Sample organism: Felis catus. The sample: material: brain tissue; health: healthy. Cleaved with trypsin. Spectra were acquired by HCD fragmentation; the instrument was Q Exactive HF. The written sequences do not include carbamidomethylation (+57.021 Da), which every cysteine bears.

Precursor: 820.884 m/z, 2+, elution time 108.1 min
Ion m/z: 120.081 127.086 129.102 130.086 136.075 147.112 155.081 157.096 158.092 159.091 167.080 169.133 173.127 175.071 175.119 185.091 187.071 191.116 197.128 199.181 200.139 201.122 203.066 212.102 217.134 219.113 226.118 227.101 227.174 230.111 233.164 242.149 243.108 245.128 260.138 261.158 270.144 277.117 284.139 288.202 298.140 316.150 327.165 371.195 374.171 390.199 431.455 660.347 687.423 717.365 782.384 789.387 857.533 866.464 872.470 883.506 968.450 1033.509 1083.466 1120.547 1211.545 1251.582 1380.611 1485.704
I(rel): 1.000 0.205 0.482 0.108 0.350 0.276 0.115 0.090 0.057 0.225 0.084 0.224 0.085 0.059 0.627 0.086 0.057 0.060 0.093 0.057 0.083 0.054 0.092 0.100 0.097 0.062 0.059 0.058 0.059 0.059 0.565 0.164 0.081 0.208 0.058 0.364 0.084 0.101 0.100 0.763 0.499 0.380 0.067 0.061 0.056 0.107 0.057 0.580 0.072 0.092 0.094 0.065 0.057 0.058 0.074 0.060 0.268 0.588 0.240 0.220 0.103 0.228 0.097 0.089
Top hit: LFEMSPFEPWTTR
Assignment confidence: confident
Modifications: none; Molecular formula: C77H109N17O21S; Explained intensity: 48%; Bond coverage: 7 of 12; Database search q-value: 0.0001; Protein: NADH dehydrogenase [ubiquinone] 1 alpha subcomplex subunit 9, mitochondrial (NDUFA9, A0ABI7ZGA4); Position in protein: 310-322; Observed mass: 1639.753 Da; Order not shown by the fragments: L1-F2, P6-F7, P9-T12
Assignments: imm(F) 120.081; y1 175.119; y8 1033.509; y5 660.347; a2 233.164; b2 261.158; y10 1251.582; imm(W) 159.091; y9 1120.547; internal PF 245.128; b3 390.199; internal FE 277.117; internal PW 284.139; y11 1380.611; internal PF-CO 217.134; internal SP-CO 157.096; internal SP 185.091; internal SP-H2O 167.080; y6 789.387; internal EP 227.101; y1-NH3 158.092; internal PFE 374.171